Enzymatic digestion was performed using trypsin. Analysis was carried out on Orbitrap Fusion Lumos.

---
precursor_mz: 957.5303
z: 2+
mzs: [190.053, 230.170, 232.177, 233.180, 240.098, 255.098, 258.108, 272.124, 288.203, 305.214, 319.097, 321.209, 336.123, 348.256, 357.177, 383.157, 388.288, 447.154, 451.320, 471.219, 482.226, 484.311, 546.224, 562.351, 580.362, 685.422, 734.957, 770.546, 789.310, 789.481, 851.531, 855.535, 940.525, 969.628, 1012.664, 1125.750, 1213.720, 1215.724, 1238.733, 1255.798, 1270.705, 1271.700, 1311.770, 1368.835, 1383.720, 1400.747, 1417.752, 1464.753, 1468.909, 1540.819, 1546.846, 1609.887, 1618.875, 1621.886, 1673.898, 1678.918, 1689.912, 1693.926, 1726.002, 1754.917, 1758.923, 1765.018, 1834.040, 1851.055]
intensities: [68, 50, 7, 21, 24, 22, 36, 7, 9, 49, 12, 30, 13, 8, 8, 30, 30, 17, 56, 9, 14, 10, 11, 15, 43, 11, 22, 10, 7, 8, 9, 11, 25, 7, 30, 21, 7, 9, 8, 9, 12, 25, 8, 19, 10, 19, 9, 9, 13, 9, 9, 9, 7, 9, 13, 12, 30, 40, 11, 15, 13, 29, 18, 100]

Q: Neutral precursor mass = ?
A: The value is 1913.046 Da, the product of (m/z − 1.00728) and 2.

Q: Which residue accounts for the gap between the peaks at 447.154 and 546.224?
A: gap=99.070; residue=valine (V); residue mass=99.068

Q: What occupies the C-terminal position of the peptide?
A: Lysine, symbol K.

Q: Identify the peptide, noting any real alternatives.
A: [Acetyl]-M[Oxidation]EQVNELK[TMTpro]EK[TMTpro], firm

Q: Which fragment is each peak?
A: b1 = 190.053 | y1 = 451.320 | tag ion = 305.214 | y2 = 580.362 | y3 = 1012.664 | b3-CH4SO = 383.157 | b2-CH4SO = 255.098 | y4 = 1125.750 | y6 = 1368.835 | b3 = 447.154 | y2-H2O = 562.351 | b4-CH4SO = 482.226 | b2 = 319.097 | b4 = 546.224 | internal EQVN = 471.219 | y8-H2O++ = 789.481 | internal EQV = 357.177 | b6 = 789.310

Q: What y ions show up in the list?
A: y1, y2, y3, y4 and y6.